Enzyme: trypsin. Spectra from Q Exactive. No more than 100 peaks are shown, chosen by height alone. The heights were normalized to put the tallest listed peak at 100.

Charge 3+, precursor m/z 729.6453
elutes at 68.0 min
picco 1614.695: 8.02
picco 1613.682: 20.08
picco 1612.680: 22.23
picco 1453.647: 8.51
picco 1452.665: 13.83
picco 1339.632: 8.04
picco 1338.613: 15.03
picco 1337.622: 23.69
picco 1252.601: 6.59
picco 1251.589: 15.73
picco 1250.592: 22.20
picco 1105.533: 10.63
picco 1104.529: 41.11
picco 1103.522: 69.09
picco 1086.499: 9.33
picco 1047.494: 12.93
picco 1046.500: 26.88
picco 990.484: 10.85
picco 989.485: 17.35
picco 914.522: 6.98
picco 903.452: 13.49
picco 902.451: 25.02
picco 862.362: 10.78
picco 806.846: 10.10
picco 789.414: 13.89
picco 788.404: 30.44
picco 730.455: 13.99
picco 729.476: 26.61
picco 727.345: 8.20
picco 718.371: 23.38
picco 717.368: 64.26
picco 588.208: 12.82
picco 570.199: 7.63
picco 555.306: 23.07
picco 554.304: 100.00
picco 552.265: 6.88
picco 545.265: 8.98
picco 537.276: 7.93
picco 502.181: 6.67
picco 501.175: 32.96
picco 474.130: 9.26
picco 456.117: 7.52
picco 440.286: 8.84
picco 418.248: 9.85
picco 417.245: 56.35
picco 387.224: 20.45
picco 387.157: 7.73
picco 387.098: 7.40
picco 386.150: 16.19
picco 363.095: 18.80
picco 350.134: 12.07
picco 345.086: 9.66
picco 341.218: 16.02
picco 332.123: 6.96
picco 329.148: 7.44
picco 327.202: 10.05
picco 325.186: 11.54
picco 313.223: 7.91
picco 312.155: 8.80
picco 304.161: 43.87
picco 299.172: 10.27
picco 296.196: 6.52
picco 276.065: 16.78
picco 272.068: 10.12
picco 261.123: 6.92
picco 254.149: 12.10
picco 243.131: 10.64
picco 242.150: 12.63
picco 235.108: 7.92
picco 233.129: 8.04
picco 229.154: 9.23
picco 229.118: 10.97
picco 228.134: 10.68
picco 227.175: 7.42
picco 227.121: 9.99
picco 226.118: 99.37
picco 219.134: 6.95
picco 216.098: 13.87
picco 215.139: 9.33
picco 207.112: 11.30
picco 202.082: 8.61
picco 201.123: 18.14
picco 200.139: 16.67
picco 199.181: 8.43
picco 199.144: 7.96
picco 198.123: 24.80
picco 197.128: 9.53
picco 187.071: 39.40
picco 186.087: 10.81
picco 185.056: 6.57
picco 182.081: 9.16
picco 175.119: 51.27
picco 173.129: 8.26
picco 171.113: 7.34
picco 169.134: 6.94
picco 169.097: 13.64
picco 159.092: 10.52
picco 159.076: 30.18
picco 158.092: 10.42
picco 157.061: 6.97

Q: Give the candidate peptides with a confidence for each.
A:
1. GEYPQC[Carbamidomethyl]DSFGGSNAYHIER (firm)

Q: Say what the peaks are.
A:
  158.09 y1-17
  159.08 a2
  175.12 y1
  186.09 int(NA)
  187.07 b2
  198.12 int(PQ-28)
  202.08 int(SN)
  207.11 int(SF-28)
  226.12 int(PQ)
  227.12 int(PQ) isotope
  233.13 int(YP-28)
  235.11 int(SF)
  261.12 int(YP)
  276.07 int(C[Carbamidomethyl]D)
  304.16 y2
  332.12 b3-18
  345.09 int(C[Carbamidomethyl]DS-18)
  350.13 b3
  363.10 int(C[Carbamidomethyl]DS)
  386.15 int(PQC[Carbamidomethyl])
  387.16 int(PQC[Carbamidomethyl]) isotope
  417.25 y3
  418.25 y3 isotope
  501.18 int(PQC[Carbamidomethyl]D)
  502.18 int(PQC[Carbamidomethyl]D) isotope
  537.28 y4-17
  552.27 y10(2+)
  554.30 y4
  555.31 y4 isotope
  588.21 int(PQC[Carbamidomethyl]DS)
  717.37 y5
  718.37 y5 isotope
  788.40 y6
  789.41 y6 isotope
  806.85 y14(2+)
  862.36 y15-17(2+)
  902.45 y7
  903.45 y7 isotope
  989.49 y8
  990.48 y8 isotope
  1046.50 y9
  1047.49 y9 isotope
  1086.50 y10-17
  1103.52 y10
  1104.53 y10 isotope
  1105.53 y10 2nd isotope
  1250.59 y11
  1251.59 y11 isotope
  1252.60 y11 2nd isotope
  1337.62 y12
  1612.68 y14
  1613.68 y14 isotope
  1614.70 y14 2nd isotope

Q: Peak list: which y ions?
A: y1, y2, y3, y4, y5, y6, y7, y8, y9, y10, y11, y12 and y14.

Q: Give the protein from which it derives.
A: Beta-crystallin A4 (cryba4, Q52JI7), residues 72 to 90.

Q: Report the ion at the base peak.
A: The annotation at m/z 554.304 is y4, which stands for the last 4 residues (HIER), charge 1+.